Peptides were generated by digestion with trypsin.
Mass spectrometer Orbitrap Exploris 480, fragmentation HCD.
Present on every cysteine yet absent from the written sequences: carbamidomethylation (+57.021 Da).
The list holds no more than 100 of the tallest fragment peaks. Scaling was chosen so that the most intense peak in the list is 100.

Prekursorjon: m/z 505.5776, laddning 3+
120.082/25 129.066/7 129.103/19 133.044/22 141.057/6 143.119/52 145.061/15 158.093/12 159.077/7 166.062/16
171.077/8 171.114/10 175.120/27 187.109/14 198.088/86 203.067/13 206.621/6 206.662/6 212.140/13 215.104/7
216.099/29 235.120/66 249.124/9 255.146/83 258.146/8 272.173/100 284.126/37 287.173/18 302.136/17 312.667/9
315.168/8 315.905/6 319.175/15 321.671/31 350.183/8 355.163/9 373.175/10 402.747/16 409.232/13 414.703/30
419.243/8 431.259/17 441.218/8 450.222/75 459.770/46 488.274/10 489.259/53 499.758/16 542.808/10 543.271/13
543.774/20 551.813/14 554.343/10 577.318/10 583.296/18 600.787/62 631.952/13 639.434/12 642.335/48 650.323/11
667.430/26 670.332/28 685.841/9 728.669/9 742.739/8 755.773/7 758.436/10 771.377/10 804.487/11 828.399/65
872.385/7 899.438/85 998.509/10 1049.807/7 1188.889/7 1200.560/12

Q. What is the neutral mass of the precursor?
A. Taking the proton mass 1.00728 off the m/z and then multiplying by 3 gives 1513.711 Da.

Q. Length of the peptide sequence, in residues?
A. 16 amino acid residues.

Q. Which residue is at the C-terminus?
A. Arginine, written R.

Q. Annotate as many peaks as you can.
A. 175.12 (y1 +R); 319.18 (y3 +SG); 642.34 (y6 +HSV); 321.67 (y6 2+); 771.38 (y7 +E); 828.40 (y8 +G); 414.70 (y8 2+); 899.44 (y9 +A); 450.22 (y9 2+); 998.51 (y10 +V); 499.76 (y10 2+); 543.27 (y11 2+ +S); 1200.56 (y12 +D); 600.79 (y12 2+); 650.32 (y13 2+ +V); 685.84 (y14 2+ +A); 145.06 (b2 +GS); 216.10 (b3 +A); 315.17 (b4 +V); 158.09 (y1-NH3); 312.67 (y6-H2O 2+); 441.22 (y9-H2O 2+); 198.09 (b3-H2O); 287.17 (a4); 129.07 (internal AG); 143.12 (internal AV-CO); 159.08 (internal SA); 171.11 (internal AV); 187.11 (internal SV); 203.07 (internal DS); 215.10 (internal VD); 258.15 (internal SAV); 284.13 (internal VDS-H2O); 302.14 (internal VDS); 373.18 (internal SAVD)

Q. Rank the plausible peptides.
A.
- GSAVDSVAGEHSVSGR | 0.99

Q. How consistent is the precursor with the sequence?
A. Calc. m/z 505.5780, error -0.7 ppm.